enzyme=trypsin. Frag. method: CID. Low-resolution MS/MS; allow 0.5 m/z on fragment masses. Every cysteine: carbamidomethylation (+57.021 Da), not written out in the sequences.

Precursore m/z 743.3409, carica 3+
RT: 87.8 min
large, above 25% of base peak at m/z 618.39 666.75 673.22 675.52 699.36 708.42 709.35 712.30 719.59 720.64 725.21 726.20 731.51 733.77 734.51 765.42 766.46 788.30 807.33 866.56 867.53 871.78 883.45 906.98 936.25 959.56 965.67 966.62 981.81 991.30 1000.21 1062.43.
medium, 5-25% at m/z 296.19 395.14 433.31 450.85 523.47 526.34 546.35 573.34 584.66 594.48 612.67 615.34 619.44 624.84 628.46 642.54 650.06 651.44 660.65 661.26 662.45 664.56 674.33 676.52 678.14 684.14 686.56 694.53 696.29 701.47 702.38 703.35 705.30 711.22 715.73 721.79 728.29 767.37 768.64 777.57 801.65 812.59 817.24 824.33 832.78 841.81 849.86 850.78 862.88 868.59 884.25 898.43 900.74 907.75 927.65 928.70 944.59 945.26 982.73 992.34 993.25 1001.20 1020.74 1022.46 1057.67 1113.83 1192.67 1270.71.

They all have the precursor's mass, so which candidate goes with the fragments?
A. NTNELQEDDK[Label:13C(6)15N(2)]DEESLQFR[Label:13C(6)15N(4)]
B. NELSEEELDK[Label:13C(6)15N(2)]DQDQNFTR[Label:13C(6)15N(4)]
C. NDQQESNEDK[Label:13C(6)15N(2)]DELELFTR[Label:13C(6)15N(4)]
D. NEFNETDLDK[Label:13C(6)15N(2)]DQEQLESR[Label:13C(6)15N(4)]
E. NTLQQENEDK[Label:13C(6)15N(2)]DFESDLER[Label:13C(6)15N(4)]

C

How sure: firm
Interpreted peaks:
- 433.31: y3
- 546.35: y4
- 615.34: b5
- 642.54: y10^2
- 675.52: y5
- 676.52: y5 iso1
- 702.38: b6
- 777.57: b13^2
- 788.30: y6 or a7
- 807.33: y13^2
- 841.81: b14^2
- 871.78: y14^2
- 898.43: b15^2
- 936.25: y15^2
- 945.26: b8
- 1000.21: y16^2
- 1022.46: b17^2
- 1057.67: y17^2